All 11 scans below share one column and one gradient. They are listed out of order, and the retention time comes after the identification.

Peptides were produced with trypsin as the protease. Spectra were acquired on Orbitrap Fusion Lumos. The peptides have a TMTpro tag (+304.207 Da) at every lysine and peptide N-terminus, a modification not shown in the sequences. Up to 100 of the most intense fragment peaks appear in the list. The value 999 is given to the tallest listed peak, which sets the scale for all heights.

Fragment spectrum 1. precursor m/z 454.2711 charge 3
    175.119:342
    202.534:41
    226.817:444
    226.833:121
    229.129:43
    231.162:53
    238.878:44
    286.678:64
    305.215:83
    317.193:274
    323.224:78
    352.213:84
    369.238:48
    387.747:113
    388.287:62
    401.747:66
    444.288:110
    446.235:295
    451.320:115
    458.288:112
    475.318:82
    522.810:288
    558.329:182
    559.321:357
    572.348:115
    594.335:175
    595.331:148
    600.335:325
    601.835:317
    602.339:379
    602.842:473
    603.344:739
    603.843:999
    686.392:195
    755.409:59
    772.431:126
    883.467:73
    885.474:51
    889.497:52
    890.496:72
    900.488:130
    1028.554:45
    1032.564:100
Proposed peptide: RQNVLEAAR (prob. 0.99)
Labelled peaks:
175.119 → y1
229.129 → y2-NH3
231.162 → b1(2+)
286.678 → b2-NH3(2+)
305.215 → intact tag
317.193 → y3
352.213 → b3(2+)
401.747 → b4(2+)
446.235 → y4
458.288 → b5(2+)
522.810 → b6(2+)
558.329 → b7(2+)
559.321 → y5
572.348 → b2-NH3
686.392 → b3-NH3
755.409 → y7-NH3
772.431 → y7
883.467 → y8-NH3
900.488 → y8
RT: 36.2 min

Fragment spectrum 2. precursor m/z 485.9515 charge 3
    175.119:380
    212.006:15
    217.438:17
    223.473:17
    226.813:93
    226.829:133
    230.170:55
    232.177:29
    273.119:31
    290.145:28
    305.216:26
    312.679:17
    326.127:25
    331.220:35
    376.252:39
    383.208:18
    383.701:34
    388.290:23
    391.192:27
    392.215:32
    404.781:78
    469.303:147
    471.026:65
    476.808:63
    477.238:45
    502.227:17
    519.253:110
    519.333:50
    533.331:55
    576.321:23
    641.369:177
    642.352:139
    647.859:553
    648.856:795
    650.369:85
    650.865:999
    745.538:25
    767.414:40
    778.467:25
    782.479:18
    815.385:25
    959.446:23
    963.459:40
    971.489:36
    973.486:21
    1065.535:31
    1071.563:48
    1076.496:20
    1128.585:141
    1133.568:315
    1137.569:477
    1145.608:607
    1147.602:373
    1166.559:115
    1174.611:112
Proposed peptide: AKEQTDR (prob. 0.99)
Labelled peaks:
175.119 → y1
273.119 → y2-NH3
290.145 → y2
305.216 → intact tag
376.252 → b1
391.192 → y3
404.781 → b2(2+)
469.303 → b3(2+)
502.227 → y4-NH3
519.253 → y4
533.331 → b4(2+)
641.369 → b6(2+)
RT: 26.2 min

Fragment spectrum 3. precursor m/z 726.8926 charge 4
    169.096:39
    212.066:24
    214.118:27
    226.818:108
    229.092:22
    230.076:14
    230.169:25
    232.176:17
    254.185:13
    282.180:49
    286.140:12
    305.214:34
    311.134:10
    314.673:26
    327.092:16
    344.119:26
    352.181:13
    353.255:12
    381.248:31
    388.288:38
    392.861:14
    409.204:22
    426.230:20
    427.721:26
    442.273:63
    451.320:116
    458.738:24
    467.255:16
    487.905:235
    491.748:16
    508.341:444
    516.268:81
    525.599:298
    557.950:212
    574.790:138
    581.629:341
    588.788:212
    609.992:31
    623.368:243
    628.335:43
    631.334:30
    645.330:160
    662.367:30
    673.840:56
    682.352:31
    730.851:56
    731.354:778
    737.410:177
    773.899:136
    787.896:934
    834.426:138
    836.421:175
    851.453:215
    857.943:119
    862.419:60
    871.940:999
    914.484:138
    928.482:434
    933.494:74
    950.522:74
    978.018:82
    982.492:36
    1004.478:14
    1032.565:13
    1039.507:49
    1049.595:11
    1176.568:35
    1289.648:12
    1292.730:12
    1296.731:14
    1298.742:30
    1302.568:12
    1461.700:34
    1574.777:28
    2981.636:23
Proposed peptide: HEGPEGAGHLGDLPALVVNNDGK (prob. 0.99)
Labelled peaks:
169.096 → int(PA)
214.118 → int(VN)
229.092 → int(NN)
230.076 → int(ND)
282.180 → int(LPA)
286.140 → int(LGD)
305.214 → intact tag
314.673 → b3(2+)
344.119 → int(NND)
381.248 → int(PALV)
392.861 → b9(3+)
426.230 → y5(2+)
427.721 → b5(2+)
442.273 → b1
451.320 → y1
467.255 → y6-NH3(2+)
487.905 → b12(3+)
491.748 → b7(2+)
508.341 → y2
525.599 → b13(3+)
557.950 → b14(3+)
581.629 → b15(3+)
588.788 → b9(2+)
623.368 → y3
628.335 → b3
645.330 → b10(2+)
673.840 → b11(2+)
731.354 → b12(2+)
737.410 → y4
787.896 → b13(2+)
834.426 → y5-NH3
836.421 → b14(2+)
851.453 → y5
871.940 → b15(2+)
928.482 → b16(2+)
933.494 → y6-NH3
950.522 → y6
978.018 → b17(2+)
982.492 → b7
1032.565 → y7-NH3
1039.507 → b8
1049.595 → y7
1176.568 → b9
1289.648 → b10
1461.700 → b12
1574.777 → b13
RT: 68.0 min

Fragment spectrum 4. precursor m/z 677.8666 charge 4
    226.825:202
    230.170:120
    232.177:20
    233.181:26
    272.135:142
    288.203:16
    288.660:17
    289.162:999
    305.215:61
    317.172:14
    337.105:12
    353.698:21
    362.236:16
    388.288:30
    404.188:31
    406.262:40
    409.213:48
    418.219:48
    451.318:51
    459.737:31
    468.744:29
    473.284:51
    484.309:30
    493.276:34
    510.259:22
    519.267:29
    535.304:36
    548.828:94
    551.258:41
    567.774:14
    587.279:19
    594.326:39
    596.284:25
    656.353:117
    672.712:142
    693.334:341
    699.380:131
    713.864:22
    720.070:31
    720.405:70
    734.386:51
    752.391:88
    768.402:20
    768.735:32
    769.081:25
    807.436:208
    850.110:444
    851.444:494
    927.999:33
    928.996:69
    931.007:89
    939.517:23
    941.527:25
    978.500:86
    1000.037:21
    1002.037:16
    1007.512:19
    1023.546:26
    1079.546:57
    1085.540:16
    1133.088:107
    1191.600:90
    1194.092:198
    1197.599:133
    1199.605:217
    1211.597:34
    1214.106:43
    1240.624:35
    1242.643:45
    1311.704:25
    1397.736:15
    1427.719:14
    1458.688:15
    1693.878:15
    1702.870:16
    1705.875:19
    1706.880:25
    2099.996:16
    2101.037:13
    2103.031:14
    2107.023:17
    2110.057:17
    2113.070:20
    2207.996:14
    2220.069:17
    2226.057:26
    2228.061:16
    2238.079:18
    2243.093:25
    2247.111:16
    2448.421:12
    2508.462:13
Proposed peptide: TEKEWDKADAAFDNR (prob. 0.99)
Labelled peaks:
272.135 → y2-NH3
289.162 → y2
305.215 → intact tag
404.188 → y3
406.262 → b1
484.309 → b3(2+)
535.304 → b2
548.828 → b4(2+)
551.258 → y4
656.353 → y9(2+)
672.712 → b9(3+)
693.334 → y6
699.380 → b6(2+)
713.864 → y10(2+)
720.070 → b11(3+)
720.405 → b11(3+) M+1
768.402 → y14(3+)
768.735 → y14(3+) M+1
807.436 → b13(3+)
1311.704 → y9
Likely also present: GMTGTTTTDGLGYGQIR [z=3] - y2 288.203, y4 473.284, b2 493.276, b3 594.326, b5 752.391, y9 978.500, y10 1079.546
RT: 58.5 min

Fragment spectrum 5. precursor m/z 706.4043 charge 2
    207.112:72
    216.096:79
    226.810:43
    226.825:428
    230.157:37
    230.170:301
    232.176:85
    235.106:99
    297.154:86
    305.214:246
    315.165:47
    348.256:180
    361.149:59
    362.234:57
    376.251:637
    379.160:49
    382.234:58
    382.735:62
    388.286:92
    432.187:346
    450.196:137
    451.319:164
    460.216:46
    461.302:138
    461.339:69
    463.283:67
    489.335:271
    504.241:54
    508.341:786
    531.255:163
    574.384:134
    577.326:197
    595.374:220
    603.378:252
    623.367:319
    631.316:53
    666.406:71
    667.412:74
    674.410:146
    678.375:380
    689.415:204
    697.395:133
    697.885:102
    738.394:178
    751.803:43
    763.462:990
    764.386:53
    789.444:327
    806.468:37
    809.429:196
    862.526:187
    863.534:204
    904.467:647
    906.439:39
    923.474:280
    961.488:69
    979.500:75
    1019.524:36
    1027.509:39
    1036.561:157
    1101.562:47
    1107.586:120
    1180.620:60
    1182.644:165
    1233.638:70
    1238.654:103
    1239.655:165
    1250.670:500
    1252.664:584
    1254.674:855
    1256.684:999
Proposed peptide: ALNADDGK (prob. 0.99)
Labelled peaks:
305.214 → intact tag
348.256 → a1
376.251 → b1
451.319 → y1
461.339 → a2
489.335 → b2
508.341 → y2
603.378 → b3
623.367 → y3
674.410 → b4
697.395 → p-H2O(2+)
697.885 → p-NH3(2+)
738.394 → y4
789.444 → b5
809.429 → y5
904.467 → b6
906.439 → y6-NH3
923.474 → y6
961.488 → b7
1019.524 → y7-NH3
1036.561 → y7
RT: 44.9 min

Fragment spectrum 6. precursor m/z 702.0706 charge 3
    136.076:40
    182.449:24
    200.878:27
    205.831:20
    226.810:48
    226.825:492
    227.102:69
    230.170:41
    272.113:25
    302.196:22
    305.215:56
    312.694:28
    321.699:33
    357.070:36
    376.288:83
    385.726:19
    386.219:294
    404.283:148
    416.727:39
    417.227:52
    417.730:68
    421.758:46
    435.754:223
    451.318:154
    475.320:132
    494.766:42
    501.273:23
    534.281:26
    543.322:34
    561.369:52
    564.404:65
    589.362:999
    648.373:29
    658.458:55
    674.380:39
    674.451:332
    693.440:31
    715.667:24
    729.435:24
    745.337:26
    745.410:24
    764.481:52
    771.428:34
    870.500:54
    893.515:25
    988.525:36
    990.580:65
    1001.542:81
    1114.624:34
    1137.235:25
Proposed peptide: HTVEVMIPEAEIK (prob. 0.99)
Labelled peaks:
305.215 → intact tag
312.694 → b3-H2O(2+)
321.699 → b3(2+)
386.219 → b4(2+)
435.754 → b5(2+)
451.318 → y1
501.273 → b6(2+)
543.322 → b2
564.404 → y2
693.440 → y3
764.481 → y4
771.428 → b4
870.500 → b5
990.580 → y6
1001.542 → b6
1114.624 → b7
RT: 70.8 min

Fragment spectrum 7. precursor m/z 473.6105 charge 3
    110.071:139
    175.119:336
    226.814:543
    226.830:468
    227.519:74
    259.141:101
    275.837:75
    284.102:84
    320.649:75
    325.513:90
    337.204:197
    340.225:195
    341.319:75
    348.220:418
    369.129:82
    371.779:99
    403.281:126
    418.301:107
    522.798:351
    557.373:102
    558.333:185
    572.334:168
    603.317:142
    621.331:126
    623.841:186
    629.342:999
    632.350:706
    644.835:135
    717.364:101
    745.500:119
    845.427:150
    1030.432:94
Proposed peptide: IRQNGGNVTR (prob. 0.99)
Labelled peaks:
175.119 → y1
259.141 → y2-NH3
418.301 → b1
522.798 → b7(2+)
557.373 → b2-NH3
572.334 → b8(2+)
603.317 → y6
717.364 → y7
845.427 → y8
RT: 27.2 min

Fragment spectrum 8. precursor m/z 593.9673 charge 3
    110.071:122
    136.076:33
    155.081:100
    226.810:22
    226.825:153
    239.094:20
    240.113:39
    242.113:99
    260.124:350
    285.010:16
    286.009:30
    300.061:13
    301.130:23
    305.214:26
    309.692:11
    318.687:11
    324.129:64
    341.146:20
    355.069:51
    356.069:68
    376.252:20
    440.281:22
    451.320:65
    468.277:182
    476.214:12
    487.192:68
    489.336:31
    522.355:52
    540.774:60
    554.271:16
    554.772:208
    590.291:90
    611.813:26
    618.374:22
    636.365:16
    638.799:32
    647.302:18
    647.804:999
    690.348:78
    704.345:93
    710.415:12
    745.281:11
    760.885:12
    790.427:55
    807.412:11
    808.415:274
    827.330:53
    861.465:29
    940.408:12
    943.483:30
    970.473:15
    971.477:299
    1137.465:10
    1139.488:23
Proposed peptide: YPAGDYHADLLPGS (prob. 0.99)
Labelled peaks:
110.071 → Imm-H
136.076 → Imm-Y
155.081 → int(PG)
242.113 → y3-H2O
260.124 → y3
301.130 → int(YH)
305.214 → intact tag
324.129 → int(HAD)
341.146 → int(PAGD)
440.281 → a1
468.277 → b1
487.192 → int(DYHA)
554.772 → b7(2+)
590.291 → b8(2+)
636.365 → b3
638.799 → b9-H2O(2+)
647.804 → b9(2+)
704.345 → b10(2+)
760.885 → b11(2+)
808.415 → b5
943.483 → a6
971.477 → b6
RT: 67.5 min

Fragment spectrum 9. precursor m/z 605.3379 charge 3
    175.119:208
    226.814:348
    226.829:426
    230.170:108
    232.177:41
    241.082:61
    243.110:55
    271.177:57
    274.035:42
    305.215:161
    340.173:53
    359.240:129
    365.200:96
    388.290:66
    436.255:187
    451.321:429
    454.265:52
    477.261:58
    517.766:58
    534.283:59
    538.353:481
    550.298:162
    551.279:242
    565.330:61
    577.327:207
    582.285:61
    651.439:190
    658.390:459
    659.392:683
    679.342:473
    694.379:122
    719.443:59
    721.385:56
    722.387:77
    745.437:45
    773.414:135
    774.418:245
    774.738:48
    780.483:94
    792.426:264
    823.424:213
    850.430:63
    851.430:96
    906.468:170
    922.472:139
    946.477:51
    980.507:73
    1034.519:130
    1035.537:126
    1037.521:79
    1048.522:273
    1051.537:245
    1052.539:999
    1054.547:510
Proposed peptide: MNELNQEISK (prob. 0.99)
Labelled peaks:
305.215 → intact tag
436.255 → b1
451.321 → y1
538.353 → y2
550.298 → b2
651.439 → y3
679.342 → b3
774.418 → b4-H2O
780.483 → y4
792.426 → b4
906.468 → b5
1034.519 → b6
RT: 62.1 min

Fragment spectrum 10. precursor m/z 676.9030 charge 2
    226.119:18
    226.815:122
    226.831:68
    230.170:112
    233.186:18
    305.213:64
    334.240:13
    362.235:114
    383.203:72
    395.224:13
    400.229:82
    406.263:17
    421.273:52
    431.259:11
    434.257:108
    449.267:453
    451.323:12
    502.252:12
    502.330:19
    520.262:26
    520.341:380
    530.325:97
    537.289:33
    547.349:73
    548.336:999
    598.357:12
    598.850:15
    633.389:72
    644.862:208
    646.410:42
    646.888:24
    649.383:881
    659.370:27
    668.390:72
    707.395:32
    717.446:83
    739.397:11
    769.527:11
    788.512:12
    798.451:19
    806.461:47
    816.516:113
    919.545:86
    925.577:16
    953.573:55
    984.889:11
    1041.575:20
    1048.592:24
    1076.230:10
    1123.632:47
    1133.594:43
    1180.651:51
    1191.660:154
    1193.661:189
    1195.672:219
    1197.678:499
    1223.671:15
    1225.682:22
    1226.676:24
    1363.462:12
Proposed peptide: EIVAVHPQR (prob. 0.99)
Labelled peaks:
305.213 → intact tag
383.203 → y3-NH3
395.224 → y7-NH3(2+)
400.229 → y3
406.263 → a1
434.257 → b1
520.262 → y4-NH3
537.289 → y4
646.410 → b3
668.390 → p-NH3(2+)
707.395 → y6
717.446 → b4
806.461 → y7
816.516 → b5
919.545 → y8
925.577 → a6
953.573 → b6
RT: 42.8 min

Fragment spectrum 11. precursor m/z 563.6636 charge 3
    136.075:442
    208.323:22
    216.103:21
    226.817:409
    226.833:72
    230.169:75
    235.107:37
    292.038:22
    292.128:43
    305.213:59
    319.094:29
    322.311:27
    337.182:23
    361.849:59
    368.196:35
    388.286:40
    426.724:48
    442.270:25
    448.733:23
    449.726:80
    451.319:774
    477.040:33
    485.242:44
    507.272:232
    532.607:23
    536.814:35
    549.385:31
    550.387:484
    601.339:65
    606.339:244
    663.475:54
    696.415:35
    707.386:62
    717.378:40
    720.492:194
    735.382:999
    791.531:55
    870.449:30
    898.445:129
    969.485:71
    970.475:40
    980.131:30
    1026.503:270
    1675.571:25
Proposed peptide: SDVEYAGLVK (prob. 0.99)
Labelled peaks:
136.075 → Imm-Y
235.107 → int(YA)
292.128 → int(YAG)
305.213 → intact tag
451.319 → y1
507.272 → b2
550.387 → y2
606.339 → b3
663.475 → y3
707.386 → a4
717.378 → b4-H2O
720.492 → y4
735.382 → b4
791.531 → y5
870.449 → a5
898.445 → b5
969.485 → b6
1026.503 → b7
RT: 64.9 min